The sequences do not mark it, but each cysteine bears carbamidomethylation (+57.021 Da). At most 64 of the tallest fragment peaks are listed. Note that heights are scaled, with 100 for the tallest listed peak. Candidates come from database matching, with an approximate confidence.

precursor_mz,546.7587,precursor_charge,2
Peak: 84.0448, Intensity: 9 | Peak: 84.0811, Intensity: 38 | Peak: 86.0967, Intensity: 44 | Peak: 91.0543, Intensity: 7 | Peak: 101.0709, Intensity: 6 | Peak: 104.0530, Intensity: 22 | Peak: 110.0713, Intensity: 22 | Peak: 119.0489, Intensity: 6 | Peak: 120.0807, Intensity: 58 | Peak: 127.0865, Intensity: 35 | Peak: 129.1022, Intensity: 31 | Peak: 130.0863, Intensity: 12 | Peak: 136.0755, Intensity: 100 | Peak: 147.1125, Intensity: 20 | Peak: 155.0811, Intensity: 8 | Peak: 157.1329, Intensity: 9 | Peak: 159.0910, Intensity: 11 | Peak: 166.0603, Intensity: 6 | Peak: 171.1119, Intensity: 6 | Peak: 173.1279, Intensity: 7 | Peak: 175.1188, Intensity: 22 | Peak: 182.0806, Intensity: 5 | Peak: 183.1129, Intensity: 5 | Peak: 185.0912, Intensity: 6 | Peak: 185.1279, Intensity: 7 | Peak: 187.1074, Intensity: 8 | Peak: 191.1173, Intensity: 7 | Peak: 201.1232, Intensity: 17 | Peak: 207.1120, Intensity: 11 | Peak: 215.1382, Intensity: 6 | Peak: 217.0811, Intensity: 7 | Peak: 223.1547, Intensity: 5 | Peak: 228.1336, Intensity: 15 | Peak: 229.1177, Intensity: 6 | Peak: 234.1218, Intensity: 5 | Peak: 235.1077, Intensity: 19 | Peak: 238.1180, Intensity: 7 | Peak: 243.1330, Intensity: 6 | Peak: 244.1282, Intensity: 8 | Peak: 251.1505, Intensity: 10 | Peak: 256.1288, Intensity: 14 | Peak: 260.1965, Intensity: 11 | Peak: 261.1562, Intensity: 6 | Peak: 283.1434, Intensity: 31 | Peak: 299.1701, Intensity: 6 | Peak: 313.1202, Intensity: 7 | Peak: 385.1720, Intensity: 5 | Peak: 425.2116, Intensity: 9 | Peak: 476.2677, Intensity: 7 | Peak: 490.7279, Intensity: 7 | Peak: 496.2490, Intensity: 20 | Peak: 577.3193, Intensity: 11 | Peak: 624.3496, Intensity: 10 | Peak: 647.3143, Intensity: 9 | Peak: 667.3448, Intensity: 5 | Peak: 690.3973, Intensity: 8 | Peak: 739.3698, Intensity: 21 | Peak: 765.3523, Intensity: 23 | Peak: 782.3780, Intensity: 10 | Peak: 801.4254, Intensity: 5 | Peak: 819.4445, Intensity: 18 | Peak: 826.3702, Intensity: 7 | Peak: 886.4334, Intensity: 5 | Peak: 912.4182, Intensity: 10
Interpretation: [Carbamyl]-YFDKASYR (40%); alternatively YFDK[Carbamyl]ASYR (30%)
The fragments leave the site open.
Fragment ions (best match): imm(K-17) = 84.08 | imm(F) = 120.08 | imm(Y) = 136.08 | y1 = 175.12 | y3 = 425.21 | y4 = 496.25 | y5 = 624.35 | y6 = 739.37 | y7 = 886.43

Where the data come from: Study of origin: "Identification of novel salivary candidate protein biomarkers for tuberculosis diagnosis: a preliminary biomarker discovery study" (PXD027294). The origin of the sample is Homo sapiens. Recorded for this sample: material: saliva. Proteins were proteolysed with trypsin. Setup: Q Exactive, HCD.